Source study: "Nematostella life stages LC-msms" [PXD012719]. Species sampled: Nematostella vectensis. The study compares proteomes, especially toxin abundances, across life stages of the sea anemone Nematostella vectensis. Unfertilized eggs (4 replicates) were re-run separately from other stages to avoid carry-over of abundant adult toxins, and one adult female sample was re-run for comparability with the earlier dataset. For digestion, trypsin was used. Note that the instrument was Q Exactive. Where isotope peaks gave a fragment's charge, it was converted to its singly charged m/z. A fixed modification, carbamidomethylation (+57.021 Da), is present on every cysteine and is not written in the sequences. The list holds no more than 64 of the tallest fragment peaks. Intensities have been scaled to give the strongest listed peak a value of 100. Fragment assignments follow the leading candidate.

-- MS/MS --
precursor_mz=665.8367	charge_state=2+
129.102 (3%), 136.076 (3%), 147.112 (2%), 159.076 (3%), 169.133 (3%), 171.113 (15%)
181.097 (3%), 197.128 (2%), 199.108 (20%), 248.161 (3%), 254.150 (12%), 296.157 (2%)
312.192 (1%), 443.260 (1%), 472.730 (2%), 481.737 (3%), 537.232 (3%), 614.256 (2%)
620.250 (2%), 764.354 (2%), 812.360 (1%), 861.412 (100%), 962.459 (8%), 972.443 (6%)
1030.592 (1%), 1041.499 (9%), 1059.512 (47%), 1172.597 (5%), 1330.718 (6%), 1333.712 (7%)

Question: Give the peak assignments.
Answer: 147.11 y1 +K | 248.16 y2 +T | 537.23 y4 +CE | 764.35 y7 +VGA | 861.41 y8 +P | 962.46 y9 +T | 481.74 y9++ | 1059.51 y10 +P | 1172.60 y11 +L | 159.08 b2 +AS | 129.10 y1-H2O | 472.73 y9-H2O++ | 1041.50 y10-H2O | 254.15 b3-H2O | 169.13 internal PV-CO | 171.11 internal PT-CO | 181.10 internal PT-H2O | 197.13 internal PV | 199.11 internal PT | 312.19 internal LPT | 614.26 internal PVGACE

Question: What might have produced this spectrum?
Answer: ASLPTPVGACETK (prob. 0.99)

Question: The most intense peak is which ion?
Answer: m/z 861.412 = y8; the last 8 residues (PVGACETK), charge 1+.

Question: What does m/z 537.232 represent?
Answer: m/z 537.232 is y4: the last 4 residues (CETK), charge 1+.

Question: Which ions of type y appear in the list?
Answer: y1, y2, y4, y7, y8, y9, y10 and y11.